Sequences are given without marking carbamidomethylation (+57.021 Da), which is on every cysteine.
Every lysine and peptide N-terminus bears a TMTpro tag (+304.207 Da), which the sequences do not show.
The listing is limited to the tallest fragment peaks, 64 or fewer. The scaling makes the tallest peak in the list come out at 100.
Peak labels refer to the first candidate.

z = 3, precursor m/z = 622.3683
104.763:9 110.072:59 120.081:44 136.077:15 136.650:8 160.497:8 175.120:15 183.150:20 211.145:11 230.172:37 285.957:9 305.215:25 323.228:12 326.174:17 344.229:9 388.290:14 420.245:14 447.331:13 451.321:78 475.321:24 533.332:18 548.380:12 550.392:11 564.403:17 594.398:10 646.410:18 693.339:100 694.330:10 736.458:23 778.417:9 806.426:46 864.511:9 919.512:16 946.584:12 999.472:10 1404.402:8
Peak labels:
305.215	tag ion
326.174	internal-PLD
420.245	b(1)
451.321	y(1)
564.403	y(2)
693.339	b(4)
736.458	y(4)
806.426	b(5)
919.512	b(6)
946.584	y(6)
Proposed sequence: DSADLLPLDGLK - very high
Modifications: only the fixed ones; Elemental formula: C71[13C]14H143N15[15N]4O26; Error: +1.5 ppm; Protein: Nuclear receptor-interacting protein 3 (Nrip3, Q9JJR9); Species: Mus musculus; Neutral mass: 1864.083 Da; Order not fixed by the main ion series: S2-D4, P7-L8, D9-G10

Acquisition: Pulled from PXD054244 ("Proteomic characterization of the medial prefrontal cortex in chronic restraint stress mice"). The sample was prepared from Mus musculus. Sample conditions: material: medial prefrontal cortex. Digestion protease: trypsin. The instrument in this experiment was Orbitrap Fusion Lumos.